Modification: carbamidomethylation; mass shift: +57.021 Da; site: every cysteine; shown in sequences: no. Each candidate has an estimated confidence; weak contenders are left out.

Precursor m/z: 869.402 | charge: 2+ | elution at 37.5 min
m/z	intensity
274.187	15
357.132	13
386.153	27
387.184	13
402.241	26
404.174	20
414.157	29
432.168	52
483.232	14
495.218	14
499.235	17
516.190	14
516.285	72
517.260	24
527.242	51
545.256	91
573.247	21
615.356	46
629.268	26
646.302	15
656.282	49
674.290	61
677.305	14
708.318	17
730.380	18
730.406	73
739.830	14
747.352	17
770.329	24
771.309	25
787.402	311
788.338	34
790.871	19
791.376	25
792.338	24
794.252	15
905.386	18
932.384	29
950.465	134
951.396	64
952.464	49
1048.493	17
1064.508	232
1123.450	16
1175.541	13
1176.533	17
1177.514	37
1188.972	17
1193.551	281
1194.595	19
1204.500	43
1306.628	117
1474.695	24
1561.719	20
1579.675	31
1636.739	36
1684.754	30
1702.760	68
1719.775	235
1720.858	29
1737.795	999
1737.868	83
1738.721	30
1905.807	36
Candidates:
#1 TGSGEIENYGDVNQVR	0.99
Modified residues: none
Bonds covered: 11 of 15
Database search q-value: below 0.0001
From protein: Alpha-amylase (amy2a, A0A8C9YQW6)
Location: 175-190
Observed mass: 1736.789 Da
Fragment ions: y2 +VR (274.187); y3 +Q (402.241); y4 +N (516.285); y5 +V (615.356); y6 +D (730.380); y7 +G (787.402); y8 +Y (950.465); y9 +N (1064.508); y10 +E (1193.551); y11 +I (1306.628); y15 (1636.739); b5 (432.168); b6 +I (545.256); b7 +E (674.290); b8 +N (788.338); b9 +Y (951.396); b11 +GD (1123.450); y10-H2O (1175.541); y10-NH3 (1176.533); y13-H2O (1474.695); y14-H2O (1561.719); b5-H2O (414.157); b6-H2O (527.242); b7-H2O (656.282); b8-H2O (770.329); b8-NH3 (771.309); b12-H2O (1204.500); a5 (404.174); a6 (517.260); a7 (646.302); parent (1737.795); int SGEI (387.184)

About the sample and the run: The proteins had been digested by trypsin. Spectra from timsTOF Pro.